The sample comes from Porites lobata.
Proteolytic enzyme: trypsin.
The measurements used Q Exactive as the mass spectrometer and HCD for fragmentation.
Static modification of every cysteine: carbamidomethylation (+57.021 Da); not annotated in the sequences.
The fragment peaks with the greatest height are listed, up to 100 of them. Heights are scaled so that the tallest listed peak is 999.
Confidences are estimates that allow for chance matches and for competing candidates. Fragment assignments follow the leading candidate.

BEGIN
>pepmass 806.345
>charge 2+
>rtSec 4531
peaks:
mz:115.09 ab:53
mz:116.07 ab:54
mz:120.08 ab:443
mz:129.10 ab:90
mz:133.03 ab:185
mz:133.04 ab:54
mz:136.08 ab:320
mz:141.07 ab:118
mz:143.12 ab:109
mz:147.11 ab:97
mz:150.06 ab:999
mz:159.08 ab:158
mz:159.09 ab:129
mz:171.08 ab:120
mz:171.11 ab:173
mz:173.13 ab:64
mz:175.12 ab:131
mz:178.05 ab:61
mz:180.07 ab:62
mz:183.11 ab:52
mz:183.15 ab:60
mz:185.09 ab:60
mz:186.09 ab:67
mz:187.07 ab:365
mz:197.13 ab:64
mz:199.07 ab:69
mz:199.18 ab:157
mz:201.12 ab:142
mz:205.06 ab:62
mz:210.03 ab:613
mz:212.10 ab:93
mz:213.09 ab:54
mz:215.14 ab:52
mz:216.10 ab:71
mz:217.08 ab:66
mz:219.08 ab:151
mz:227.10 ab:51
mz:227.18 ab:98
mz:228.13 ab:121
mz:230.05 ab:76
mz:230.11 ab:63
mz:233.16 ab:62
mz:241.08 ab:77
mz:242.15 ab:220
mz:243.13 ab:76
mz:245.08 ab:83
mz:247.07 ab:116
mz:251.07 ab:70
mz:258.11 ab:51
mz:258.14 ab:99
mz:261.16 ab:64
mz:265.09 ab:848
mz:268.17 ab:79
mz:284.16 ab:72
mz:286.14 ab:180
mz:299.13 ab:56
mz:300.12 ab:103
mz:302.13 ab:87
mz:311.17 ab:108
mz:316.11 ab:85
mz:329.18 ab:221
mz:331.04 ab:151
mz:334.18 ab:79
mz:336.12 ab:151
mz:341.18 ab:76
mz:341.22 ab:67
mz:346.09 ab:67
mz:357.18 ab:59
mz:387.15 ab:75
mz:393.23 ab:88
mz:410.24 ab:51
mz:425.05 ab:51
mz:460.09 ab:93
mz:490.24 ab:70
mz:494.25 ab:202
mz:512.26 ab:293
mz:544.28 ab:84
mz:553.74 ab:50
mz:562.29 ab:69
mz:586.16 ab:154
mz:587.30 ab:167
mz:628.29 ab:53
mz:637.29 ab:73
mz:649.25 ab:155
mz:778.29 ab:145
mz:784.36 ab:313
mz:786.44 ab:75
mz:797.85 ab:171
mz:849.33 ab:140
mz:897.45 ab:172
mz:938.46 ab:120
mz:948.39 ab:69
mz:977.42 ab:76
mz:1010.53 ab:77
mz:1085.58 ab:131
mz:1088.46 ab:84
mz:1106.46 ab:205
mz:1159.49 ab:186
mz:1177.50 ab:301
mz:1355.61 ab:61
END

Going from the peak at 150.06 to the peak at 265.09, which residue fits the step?
The gap amounts to 115.03; the matching residue is aspartate (D) at residue mass 115.03.

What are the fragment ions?
m/z 150.06: y1
m/z 265.09: y2
m/z 336.12: y3
m/z 242.15: b3
m/z 329.18: b4
m/z 628.29: b7
m/z 977.42: b10
m/z 1106.46: b11
m/z 1177.50: b12
m/z 247.07: y2-H2O
m/z 311.17: b4-H2O
m/z 1088.46: b11-H2O
m/z 1159.49: b12-H2O
m/z 258.14: int. GLS
m/z 286.14: int. VAD
m/z 300.12: int. PSD
m/z 316.11: int. DEA
m/z 357.18: int. AVAD
m/z 387.15: int. SPSD
m/z 649.25: int. PSDSFD
m/z 120.08: imm. F

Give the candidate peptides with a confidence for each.
AGLSPSDSFDEAVADM
Estimated probability: 0.99
Not ruled out: none found

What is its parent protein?
Glutathione S-transferase (PLOB_00001228, A0ABN8Q2C5), residues 299 to 314.

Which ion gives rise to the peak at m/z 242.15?
m/z 242.15 corresponds to b3, i.e. the first 3 residues (AGL), charge 1+.

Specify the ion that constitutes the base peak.
m/z 150.06 is y1: the last residue (M), charge 1+.

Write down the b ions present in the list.
b3, b4, b7, b10, b11 and b12.